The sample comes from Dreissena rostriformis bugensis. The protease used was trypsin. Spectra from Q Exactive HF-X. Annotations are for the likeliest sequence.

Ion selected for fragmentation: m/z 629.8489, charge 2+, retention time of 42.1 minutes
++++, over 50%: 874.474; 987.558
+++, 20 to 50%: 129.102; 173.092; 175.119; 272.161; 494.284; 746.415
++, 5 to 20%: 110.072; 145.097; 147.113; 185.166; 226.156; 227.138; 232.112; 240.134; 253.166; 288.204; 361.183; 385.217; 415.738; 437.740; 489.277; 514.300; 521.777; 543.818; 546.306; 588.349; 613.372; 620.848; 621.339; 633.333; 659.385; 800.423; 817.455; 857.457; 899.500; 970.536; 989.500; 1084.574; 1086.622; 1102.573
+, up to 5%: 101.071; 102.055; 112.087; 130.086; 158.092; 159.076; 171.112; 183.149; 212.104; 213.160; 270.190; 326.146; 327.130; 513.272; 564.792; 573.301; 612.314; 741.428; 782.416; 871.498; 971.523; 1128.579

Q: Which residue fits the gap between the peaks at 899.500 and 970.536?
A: That is a gap of 71.036, so it matches alanine (A) (residue mass 71.037).

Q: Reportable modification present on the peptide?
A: Nope.

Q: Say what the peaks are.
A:
101.071 → Q immonium
112.087 → R-NH3 immonium
158.092 → y_1-NH3
171.112 → VA internal
175.119 → y_1
253.166 → b_2-NH3
270.190 → b_2
385.217 → b_3
437.740 → y_8(2+)
513.272 → b_4
546.306 → y_5
564.792 → y_10-NH3(2+)
573.301 → y_10(2+)
620.848 → prec-H2O(2+)
621.339 → prec-NH3(2+)
633.333 → y_6
746.415 → y_7
782.416 → b_7-H2O
800.423 → b_7
857.457 → y_8-NH3
871.498 → a_8
874.474 → y_8
899.500 → b_8
970.536 → b_9
989.500 → y_9
1084.574 → b_10
1128.579 → y_10-NH3

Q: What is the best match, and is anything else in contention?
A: IRDQLSSVANR (prob. 99%)
Likely co-fragmented peptide: TAVLGASAVKGER (2+, m/z 629.86): b_2 173.092, b_3 272.161, y_3 361.183, y_4 489.277, y_5 588.349, y_6 659.385, y_8 817.455, y_10 987.558, y_11 1086.622